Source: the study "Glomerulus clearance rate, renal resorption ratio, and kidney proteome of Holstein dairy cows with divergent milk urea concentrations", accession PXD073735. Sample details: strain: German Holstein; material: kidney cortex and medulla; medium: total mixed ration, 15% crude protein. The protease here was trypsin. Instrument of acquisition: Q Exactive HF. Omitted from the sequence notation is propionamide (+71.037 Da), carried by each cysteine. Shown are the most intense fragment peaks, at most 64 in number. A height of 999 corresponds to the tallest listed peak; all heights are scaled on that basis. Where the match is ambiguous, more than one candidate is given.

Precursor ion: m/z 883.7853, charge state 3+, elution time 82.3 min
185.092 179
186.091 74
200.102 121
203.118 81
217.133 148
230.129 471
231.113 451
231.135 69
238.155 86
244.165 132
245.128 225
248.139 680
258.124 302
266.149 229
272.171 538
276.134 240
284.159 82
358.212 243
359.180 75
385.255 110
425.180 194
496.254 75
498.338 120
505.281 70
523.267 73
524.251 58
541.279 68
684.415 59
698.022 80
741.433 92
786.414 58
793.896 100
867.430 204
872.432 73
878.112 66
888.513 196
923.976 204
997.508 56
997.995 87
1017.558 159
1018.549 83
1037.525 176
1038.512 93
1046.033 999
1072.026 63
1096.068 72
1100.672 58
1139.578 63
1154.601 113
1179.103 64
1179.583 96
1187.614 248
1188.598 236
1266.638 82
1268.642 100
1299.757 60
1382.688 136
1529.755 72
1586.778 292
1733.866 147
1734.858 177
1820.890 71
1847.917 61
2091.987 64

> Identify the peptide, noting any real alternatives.
QFPSVPFLFGFNNHEFGWLIPR (prob. 0.99)

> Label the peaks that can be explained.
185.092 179 int(PS)
186.091 74 ?
200.102 121 ?
203.118 81 ?
217.133 148 int(FP-28)
230.129 471 ?
231.113 451 ?
231.135 69 ?
238.155 86 ?
244.165 132 ?
245.128 225 int(FP)
248.139 680 a2
258.124 302 b2-18
266.149 229 int(PSV-18)
272.171 538 y2
276.134 240 b2
284.159 82 int(PSV)
358.212 243 int(PFL)
359.180 75 ?
385.255 110 y3
425.180 194 ?
496.254 75 ?
498.338 120 y4
505.281 70 int(PFLF)
523.267 73 ?
524.251 58 ?
541.279 68 b5-18
684.415 59 y5
698.022 80 ?
741.433 92 y6
786.414 58 ?
793.896 100 y13^2
867.430 204 y14^2
872.432 73 b15-18^2
878.112 66 parent-17^3
888.513 196 y7
923.976 204 y15^2
997.508 56 y16^2
997.995 87 ?
1017.558 159 y8
1018.549 83 ?
1037.525 176 y17-17^2
1038.512 93 ?
1046.033 999 y17^2
1072.026 63 ?
1096.068 72 ?
1100.672 58 ?
1139.578 63 ?
1154.601 113 y9
1179.103 64 y20-17^2
1179.583 96 ?
1187.614 248 y20^2
1188.598 236 ?
1266.638 82 ?
1268.642 100 y10
1299.757 60 ?
1382.688 136 y11
1529.755 72 y12
1586.778 292 y13
1733.866 147 y14
1734.858 177 y14 isotope
1820.890 71 ?
1847.917 61 ?
2091.987 64 ?

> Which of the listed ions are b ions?
b2.

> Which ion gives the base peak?
m/z 1046.033 = y17^2; the last 17 residues (PFLFGFNNHEFGWLIPR), charge 2+.